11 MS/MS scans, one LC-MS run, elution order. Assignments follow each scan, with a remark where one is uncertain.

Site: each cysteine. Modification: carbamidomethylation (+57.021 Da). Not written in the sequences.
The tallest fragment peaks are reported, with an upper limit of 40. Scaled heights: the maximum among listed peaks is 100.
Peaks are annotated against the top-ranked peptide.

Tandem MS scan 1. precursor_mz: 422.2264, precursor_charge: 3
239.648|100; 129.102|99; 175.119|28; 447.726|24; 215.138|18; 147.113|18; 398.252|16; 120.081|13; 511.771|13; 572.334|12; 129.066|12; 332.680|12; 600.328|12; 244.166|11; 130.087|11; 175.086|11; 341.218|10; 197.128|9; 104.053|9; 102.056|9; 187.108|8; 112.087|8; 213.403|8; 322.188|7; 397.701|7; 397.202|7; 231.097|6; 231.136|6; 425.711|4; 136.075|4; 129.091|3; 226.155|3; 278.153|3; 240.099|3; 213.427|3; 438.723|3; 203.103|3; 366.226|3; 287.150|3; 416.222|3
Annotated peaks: 175.119 is y1; 239.648 is y3^2; 332.680 is y5^2; 397.202 is y6^2; 447.726 is y7^2; 511.771 is y8^2; 231.136 is y3-NH3^2; 438.723 is y7-H2O^2; 102.056 is a1; 215.138 is a2; 416.222 is precursor-H2O^3; 203.103 is TE-CO internal; 231.097 is TE internal; 112.087 is imm(R-NH3); 120.081 is imm(F)
Putative IDs:
  ELKTEADFRR (0.95)
PTMs: none
Elemental formula: C54H89N17O18
Explained intensity: 47%
Observed mass: 1263.657 Da
Order not shown by the fragments: E1-L2, A6-D7, F8-R9

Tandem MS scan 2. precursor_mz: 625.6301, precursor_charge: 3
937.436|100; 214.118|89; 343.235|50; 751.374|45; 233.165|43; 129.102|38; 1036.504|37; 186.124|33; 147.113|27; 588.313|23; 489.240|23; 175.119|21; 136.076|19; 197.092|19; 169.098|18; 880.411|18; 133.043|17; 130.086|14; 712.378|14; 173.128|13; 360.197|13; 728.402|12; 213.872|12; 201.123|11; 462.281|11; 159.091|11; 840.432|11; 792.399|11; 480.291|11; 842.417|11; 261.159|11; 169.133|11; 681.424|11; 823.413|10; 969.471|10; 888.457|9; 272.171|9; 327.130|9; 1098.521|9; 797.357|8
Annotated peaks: -
Putative IDs: not identified
Observed mass: 1873.868 Da

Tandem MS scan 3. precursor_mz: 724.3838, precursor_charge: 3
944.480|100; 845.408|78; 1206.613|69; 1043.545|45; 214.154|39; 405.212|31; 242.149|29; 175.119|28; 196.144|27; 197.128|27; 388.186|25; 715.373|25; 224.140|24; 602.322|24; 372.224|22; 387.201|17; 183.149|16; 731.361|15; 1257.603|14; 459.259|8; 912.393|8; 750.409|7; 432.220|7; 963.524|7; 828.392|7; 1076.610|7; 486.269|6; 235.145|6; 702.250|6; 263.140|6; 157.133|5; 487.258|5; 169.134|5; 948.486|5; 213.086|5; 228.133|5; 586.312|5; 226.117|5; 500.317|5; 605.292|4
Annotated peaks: -
Putative IDs: no confident match
Observed mass: 2170.130 Da
A peptide near this m/z would explain some peaks: QLYVVNEGIQER (2+), giving 175.119 is y1; 242.149 is b2; 405.212 is b3; 432.220 is y3; 602.322 is y5; 845.408 is y7; 944.480 is y8; 1043.545 is y9; 1206.613 is y10

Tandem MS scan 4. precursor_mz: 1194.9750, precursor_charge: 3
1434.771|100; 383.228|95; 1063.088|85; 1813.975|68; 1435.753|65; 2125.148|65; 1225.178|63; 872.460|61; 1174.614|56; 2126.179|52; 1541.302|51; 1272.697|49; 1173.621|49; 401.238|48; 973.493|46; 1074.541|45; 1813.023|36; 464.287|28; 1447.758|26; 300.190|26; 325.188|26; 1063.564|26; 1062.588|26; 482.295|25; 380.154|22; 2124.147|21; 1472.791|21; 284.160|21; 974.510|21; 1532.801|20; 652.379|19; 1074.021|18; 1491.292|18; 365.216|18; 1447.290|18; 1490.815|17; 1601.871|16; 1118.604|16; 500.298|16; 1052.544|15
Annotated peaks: -
Putative IDs: no reliable match
Observed mass: 3581.903 Da

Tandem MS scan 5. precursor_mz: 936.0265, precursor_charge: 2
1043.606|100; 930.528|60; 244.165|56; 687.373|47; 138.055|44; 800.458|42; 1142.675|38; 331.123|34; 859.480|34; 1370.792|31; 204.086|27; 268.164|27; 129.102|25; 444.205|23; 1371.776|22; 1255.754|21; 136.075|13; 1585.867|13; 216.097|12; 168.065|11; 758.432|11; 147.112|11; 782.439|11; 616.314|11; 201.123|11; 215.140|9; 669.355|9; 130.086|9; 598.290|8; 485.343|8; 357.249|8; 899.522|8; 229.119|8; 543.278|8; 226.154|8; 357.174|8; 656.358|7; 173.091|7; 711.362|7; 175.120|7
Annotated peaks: -
Putative IDs: no peptide assigned
Observed mass: 1870.038 Da

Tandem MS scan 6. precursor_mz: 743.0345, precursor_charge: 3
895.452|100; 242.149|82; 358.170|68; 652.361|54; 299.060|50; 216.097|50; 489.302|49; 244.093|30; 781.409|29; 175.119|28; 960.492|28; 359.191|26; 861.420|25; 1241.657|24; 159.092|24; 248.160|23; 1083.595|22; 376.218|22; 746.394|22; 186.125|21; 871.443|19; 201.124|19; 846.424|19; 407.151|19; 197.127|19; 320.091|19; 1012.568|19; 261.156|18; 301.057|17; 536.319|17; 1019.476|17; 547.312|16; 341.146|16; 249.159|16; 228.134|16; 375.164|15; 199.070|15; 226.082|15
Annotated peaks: 248.160 is y2; 376.218 is y3; 489.302 is y4; 652.361 is y5; 781.409 is y6; 895.452 is y7; 216.097 is b2; 1019.476 is b10; 359.191 is y3-NH3; 199.070 is b2-NH3
Putative IDs:
  QSGFGKDLGEEALNEYLQTK (0.90)
PTMs: none
Elemental formula: C97H151N25O35
Explained intensity: 35%
Observed mass: 2226.082 Da
Order not shown by the fragments: Q1-S2, G3-E10, E11-L13, T19-K20

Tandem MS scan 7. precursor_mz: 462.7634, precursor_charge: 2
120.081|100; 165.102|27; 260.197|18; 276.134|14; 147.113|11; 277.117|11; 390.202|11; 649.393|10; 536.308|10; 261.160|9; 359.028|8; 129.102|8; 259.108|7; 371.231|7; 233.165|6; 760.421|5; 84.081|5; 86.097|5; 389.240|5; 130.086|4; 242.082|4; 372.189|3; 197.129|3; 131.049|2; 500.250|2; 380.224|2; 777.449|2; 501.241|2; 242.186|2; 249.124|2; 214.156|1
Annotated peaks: 147.113 is y1; 260.197 is y2; 389.240 is y3; 536.308 is y4; 649.393 is y5; 777.449 is y6; 276.134 is b2; 129.102 is y1-H2O; 130.086 is y1-NH3; 242.186 is y2-H2O; 371.231 is y3-H2O; 760.421 is y6-NH3; 380.224 is y6-H2O^2; 259.108 is b2-NH3; 372.189 is b3-NH3; 233.165 is IF-CO internal; 249.124 is FE-CO internal; 261.160 is IF internal; 277.117 is FE internal; 390.202 is IFE internal; 84.081 is imm(K-NH3); 86.097 is imm(L/I); 120.081 is imm(F)
Putative IDs:
  FQIFELK (0.98)
PTMs: none
Elemental formula: C46H69N9O11
Explained intensity: 84%
Observed mass: 923.512 Da
Order not shown by the fragments: none

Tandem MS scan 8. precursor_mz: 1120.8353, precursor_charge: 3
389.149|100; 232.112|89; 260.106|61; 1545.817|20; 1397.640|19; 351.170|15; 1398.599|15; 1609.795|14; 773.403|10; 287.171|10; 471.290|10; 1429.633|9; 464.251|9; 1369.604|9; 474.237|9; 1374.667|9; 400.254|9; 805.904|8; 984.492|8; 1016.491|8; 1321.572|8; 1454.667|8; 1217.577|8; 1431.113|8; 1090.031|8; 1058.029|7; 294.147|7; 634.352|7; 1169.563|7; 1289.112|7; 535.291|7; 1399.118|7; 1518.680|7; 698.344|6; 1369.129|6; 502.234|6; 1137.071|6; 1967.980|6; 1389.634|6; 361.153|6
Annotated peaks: -
Putative IDs: unknown
Observed mass: 3359.484 Da

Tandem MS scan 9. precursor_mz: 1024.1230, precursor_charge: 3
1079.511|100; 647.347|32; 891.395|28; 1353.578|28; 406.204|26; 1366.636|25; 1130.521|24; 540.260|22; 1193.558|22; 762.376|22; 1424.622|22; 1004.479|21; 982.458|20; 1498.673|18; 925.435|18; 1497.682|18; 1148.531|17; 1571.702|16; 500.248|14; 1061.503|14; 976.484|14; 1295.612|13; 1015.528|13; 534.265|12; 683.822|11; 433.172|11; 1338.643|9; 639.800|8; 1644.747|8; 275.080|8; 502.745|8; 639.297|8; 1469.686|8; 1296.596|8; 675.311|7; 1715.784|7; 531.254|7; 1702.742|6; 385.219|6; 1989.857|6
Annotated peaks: -
Putative IDs: no reliable match
Observed mass: 3069.347 Da

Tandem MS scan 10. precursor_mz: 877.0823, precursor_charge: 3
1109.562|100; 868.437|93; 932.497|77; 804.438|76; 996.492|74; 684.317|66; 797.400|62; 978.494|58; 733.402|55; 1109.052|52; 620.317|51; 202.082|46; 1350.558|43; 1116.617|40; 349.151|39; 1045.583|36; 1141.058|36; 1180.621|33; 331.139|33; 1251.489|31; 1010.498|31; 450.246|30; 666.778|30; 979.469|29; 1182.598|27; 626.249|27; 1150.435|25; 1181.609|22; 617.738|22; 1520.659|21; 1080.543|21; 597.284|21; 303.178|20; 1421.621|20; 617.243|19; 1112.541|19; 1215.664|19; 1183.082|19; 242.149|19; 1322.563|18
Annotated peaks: -
Putative IDs: not identified
Observed mass: 2628.225 Da

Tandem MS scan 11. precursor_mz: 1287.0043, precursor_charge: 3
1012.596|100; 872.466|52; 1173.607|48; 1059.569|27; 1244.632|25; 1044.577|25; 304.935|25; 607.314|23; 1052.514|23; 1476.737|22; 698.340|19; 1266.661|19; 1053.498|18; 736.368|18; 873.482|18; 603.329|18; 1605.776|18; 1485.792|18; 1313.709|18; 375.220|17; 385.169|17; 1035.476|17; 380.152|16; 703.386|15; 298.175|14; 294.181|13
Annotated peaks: -
Putative IDs: unidentified
Observed mass: 3857.991 Da

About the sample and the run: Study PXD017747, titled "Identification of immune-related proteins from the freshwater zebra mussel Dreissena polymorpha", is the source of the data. The material is from Dreissena polymorpha. The protease here was trypsin. Measurements were performed with Q Exactive HF as the instrument.